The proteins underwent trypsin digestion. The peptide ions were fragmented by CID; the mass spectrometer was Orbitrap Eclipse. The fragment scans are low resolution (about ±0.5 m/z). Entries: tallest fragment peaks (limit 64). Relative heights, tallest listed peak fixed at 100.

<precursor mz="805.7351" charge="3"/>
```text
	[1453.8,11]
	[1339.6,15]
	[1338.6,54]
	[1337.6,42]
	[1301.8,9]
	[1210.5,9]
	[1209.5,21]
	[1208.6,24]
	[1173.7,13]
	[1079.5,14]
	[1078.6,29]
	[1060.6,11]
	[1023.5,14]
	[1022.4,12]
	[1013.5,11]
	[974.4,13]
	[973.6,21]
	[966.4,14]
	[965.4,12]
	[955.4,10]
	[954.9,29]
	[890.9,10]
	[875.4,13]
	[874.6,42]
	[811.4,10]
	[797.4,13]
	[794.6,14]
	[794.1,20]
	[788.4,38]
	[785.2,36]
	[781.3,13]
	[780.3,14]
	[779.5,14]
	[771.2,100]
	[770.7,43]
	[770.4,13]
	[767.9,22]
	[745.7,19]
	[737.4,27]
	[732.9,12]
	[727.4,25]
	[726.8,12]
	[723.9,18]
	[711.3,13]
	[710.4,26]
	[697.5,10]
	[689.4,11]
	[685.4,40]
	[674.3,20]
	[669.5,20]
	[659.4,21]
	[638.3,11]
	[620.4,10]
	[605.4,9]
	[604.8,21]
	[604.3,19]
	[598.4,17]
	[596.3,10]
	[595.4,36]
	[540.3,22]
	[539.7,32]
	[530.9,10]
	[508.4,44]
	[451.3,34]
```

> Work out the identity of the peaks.
451.3 = y1, 508.4 = y2, 595.4 = y3, 710.4 = y4, 811.4 = y5, 1078.6 = y8, 539.7 = y8²⁺, 604.3 = y9²⁺, 697.5 = y10²⁺, 779.5 = b5, 965.4 = b6, 1022.4 = b7, 1208.6 = b8, 1337.6 = b9, 669.5 = b9²⁺, 1060.6 = y8-H2O, 794.1 = b12-H2O²⁺, 596.3 = y3 M+1, 711.3 = y4 M+1, 1079.5 = y8 M+1, 1209.5 = b8 M+1

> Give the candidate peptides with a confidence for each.
(tmtpro)-AC(cam)ADGWGWEPVATDSGK(tmtpro) 99%

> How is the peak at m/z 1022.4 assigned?
At m/z 1022.4: b7, corresponding to the first 7 residues (ACADGWG), charge 1+.

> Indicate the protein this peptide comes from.
Serine phosphatase RsbU, regulator of sigma subunit (KY5_4162, A0A291QBK4), residues 109 to 125.